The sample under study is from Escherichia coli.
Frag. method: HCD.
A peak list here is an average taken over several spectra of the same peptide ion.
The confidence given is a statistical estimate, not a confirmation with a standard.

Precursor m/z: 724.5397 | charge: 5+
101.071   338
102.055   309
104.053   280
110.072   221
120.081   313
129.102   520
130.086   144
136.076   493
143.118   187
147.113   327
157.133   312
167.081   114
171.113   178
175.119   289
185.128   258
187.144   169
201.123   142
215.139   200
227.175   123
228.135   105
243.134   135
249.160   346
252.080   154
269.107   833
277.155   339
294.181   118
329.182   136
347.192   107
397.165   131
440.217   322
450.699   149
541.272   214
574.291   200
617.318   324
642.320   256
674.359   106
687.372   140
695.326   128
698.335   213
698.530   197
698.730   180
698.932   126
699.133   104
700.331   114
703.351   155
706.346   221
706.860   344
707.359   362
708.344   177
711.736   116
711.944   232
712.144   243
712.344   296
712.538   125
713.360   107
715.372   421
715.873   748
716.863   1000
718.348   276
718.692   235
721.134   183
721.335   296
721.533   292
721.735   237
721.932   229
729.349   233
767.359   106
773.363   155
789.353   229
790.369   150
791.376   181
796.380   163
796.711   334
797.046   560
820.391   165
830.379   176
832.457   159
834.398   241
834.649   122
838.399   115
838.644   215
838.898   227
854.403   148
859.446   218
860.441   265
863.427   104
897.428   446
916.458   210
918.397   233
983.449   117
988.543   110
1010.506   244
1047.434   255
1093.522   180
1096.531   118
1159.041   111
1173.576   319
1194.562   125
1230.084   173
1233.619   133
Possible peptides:
  MHQFDKVEM(ox)VQIVRPEDSMAALEEM(ox)TGHAEK (good, 95%)
Elemental formula: C152H244N42O52S4; Monoisotopic mass: 3617.6623 Da; Share of listed intensity explained: 43%; Backbone bonds with an ion: 14 of 30; Species: Escherichia coli; Order not fixed by the main ion series: F4-S18, G27-H28, A29-E30
What each peak is: 101.071 (imm. Q) | 102.055 (imm. E) | 104.053 (imm. M) | 110.072 (imm. H) | 120.081 (imm. F) | 129.102 (y1-H2O) | 130.086 (y1-NH3) | 147.113 (y1) | 269.107 (b2) | 329.182 (y3-H2O) | 347.192 (y3) | 397.165 (b3) | 450.699 (y8-H2O++) | 541.272 (y5) | 642.320 (y6) | 698.335 (y30^5) | 698.530 (y30^5 isotope) | 698.730 (y30^5 2nd isotope) | 698.932 (y30^5 3rd isotope) | 711.736 (p-CH4SO^5) | 711.944 (p-CH4SO^5 isotope) | 712.144 (p-CH4SO^5 2nd isotope) | 712.344 (p-CH4SO^5 3rd isotope) | 721.134 (p-NH3^5) | 721.335 (p-NH3^5 isotope) | 721.533 (p-NH3^5 2nd isotope) | 721.735 (p-NH3^5 3rd isotope) | 729.349 (b18+++) | 789.353 (y7) | 790.369 (y7 isotope) | 796.711 (b20+++) | 797.046 (b20+++ isotope) | 820.391 (b21+++) | 854.403 (y8-CH4SO) | 918.397 (y8) | 983.449 (y9-CH4SO) | 1047.434 (y9) | 1093.522 (b18++) | 1096.531 (y10-CH4SO) | 1159.041 (b19++) | 1194.562 (b20++) | 1230.084 (b21++)